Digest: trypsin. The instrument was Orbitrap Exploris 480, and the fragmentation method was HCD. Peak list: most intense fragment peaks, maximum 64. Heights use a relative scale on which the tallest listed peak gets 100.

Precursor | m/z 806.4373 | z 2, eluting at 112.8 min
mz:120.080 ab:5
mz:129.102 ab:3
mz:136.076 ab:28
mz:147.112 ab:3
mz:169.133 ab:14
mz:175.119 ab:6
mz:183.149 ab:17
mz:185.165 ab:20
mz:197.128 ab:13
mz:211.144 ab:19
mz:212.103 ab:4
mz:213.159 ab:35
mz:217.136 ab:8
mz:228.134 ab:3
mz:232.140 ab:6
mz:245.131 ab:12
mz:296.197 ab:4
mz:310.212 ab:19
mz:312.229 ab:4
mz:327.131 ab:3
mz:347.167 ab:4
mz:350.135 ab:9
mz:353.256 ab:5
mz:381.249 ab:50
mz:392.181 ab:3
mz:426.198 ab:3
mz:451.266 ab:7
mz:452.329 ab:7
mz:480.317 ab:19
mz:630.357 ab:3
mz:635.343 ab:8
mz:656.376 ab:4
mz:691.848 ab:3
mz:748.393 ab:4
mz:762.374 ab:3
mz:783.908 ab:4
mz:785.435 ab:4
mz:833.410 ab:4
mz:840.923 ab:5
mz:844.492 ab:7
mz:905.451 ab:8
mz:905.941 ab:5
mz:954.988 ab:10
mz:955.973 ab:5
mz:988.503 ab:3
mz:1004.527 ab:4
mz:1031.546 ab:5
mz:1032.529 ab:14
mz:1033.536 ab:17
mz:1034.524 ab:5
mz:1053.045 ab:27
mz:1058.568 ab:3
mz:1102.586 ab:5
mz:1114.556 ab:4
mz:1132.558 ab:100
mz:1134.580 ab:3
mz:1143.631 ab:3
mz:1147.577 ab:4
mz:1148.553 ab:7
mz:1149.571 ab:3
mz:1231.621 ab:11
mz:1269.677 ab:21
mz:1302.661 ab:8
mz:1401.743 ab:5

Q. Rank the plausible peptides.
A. PIVAVPTTAGTGSEVGR
Match confidence: firm
Close rivals: none found

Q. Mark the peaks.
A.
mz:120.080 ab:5 unknown
mz:129.102 ab:3 unknown
mz:136.076 ab:28 unknown
mz:147.112 ab:3 unknown
mz:169.133 ab:14 int VP-CO
mz:175.119 ab:6 y1
mz:183.149 ab:17 a2
mz:185.165 ab:20 int IV-CO
mz:197.128 ab:13 int VP
mz:211.144 ab:19 b2
mz:212.103 ab:4 unknown
mz:213.159 ab:35 int IV
mz:217.136 ab:8 unknown
mz:228.134 ab:3 unknown
mz:232.140 ab:6 y2
mz:245.131 ab:12 unknown
mz:296.197 ab:4 unknown
mz:310.212 ab:19 b3
mz:312.229 ab:4 unknown
mz:327.131 ab:3 unknown
mz:347.167 ab:4 unknown
mz:350.135 ab:9 unknown
mz:353.256 ab:5 a4
mz:381.249 ab:50 b4
mz:392.181 ab:3 unknown
mz:426.198 ab:3 unknown
mz:451.266 ab:7 unknown
mz:452.329 ab:7 unknown
mz:480.317 ab:19 b5
mz:630.357 ab:3 unknown
mz:635.343 ab:8 unknown
mz:656.376 ab:4 unknown
mz:691.848 ab:3 unknown
mz:748.393 ab:4 unknown
mz:762.374 ab:3 y8
mz:783.908 ab:4 unknown
mz:785.435 ab:4 unknown
mz:833.410 ab:4 y9
mz:840.923 ab:5 unknown
mz:844.492 ab:7 unknown
mz:905.451 ab:8 unknown
mz:905.941 ab:5 unknown
mz:954.988 ab:10 unknown
mz:955.973 ab:5 unknown
mz:988.503 ab:3 unknown
mz:1004.527 ab:4 unknown
mz:1031.546 ab:5 unknown
mz:1032.529 ab:14 unknown
mz:1033.536 ab:17 unknown
mz:1034.524 ab:5 unknown
mz:1053.045 ab:27 unknown
mz:1058.568 ab:3 unknown
mz:1102.586 ab:5 unknown
mz:1114.556 ab:4 y12-H2O
mz:1132.558 ab:100 y12
mz:1134.580 ab:3 unknown
mz:1143.631 ab:3 unknown
mz:1147.577 ab:4 unknown
mz:1148.553 ab:7 unknown
mz:1149.571 ab:3 unknown
mz:1231.621 ab:11 y13
mz:1269.677 ab:21 unknown
mz:1302.661 ab:8 y14
mz:1401.743 ab:5 y15

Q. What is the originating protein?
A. Alcohol dehydrogenase 2 (RL3344, Q1MDZ6, Rhizobium johnstonii), residues 140 to 156 (shared; other genes: 17).

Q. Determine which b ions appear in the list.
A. b2, b3, b4 and b5.

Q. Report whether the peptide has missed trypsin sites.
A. None present.